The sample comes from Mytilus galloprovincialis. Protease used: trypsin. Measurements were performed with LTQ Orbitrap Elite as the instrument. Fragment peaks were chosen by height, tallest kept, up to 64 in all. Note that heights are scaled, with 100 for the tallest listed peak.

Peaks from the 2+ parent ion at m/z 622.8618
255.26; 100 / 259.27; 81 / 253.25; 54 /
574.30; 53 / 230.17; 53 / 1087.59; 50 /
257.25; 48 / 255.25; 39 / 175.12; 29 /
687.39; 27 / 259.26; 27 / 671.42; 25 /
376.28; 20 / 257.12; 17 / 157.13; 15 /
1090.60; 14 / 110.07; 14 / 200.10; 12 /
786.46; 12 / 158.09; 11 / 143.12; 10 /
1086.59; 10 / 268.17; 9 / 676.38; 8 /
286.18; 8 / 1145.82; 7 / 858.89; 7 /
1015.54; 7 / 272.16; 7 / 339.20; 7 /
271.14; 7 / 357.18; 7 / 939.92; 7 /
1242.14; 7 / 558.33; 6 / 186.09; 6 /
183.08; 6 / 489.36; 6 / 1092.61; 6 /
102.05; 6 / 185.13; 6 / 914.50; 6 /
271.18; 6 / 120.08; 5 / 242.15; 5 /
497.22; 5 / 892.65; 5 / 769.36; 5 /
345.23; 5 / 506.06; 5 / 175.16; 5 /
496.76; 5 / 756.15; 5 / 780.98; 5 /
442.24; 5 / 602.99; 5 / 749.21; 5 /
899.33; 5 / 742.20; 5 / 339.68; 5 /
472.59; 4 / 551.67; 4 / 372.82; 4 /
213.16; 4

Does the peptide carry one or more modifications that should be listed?
Yes. The peptide carries the following: a TMT 6/10/11-plex tag on the N-terminus.

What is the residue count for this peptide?
A total of 9 residues.

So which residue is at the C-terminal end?
That is arginine (R).

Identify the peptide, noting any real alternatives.
[TMT6plex]-TQDIVNGLR
Certainty: near certain
Also possible: none in contention

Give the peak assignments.
- y1-NH3, 158.09
- y1, 175.12
- cleaved tag, 230.17
- y2-NH3, 271.18
- y3, 345.23
- y5, 558.33
- b3, 574.30
- y6, 671.42
- b4, 687.39
- b5, 786.46
- y8, 914.50